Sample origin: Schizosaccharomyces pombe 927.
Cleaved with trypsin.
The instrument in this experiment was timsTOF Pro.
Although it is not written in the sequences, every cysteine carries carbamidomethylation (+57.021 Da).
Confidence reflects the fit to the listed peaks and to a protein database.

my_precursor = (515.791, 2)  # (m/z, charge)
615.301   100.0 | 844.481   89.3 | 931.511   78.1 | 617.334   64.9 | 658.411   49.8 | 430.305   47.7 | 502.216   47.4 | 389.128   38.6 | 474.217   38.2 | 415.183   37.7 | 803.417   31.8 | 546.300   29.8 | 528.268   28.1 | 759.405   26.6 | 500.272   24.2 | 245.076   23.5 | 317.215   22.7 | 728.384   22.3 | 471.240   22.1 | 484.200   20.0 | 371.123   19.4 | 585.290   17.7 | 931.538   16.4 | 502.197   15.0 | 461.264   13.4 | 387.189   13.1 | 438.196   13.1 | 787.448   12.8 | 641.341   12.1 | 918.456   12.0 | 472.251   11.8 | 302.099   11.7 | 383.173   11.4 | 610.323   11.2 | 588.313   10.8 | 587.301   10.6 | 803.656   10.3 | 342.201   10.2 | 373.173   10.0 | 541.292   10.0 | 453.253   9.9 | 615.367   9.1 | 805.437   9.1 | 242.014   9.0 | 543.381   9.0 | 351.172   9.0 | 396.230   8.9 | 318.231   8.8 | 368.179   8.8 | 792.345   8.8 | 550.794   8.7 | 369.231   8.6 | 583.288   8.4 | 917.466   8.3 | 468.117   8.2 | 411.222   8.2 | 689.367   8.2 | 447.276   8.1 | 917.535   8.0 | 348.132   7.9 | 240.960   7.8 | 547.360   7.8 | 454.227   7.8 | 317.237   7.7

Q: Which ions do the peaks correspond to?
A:
  317.215 y3 +IGK
  430.305 y4 +I
  543.381 y5 +I
  658.411 y6 +D
  787.448 y7 +E
  844.481 y8 +G
  931.511 y9 +S
  373.173 b4
  302.099 GED internal
  342.201 DII internal
  389.128 SGED internal
  415.183 GEDI internal

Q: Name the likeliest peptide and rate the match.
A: VSGEDIIIGK
Match confidence: 99%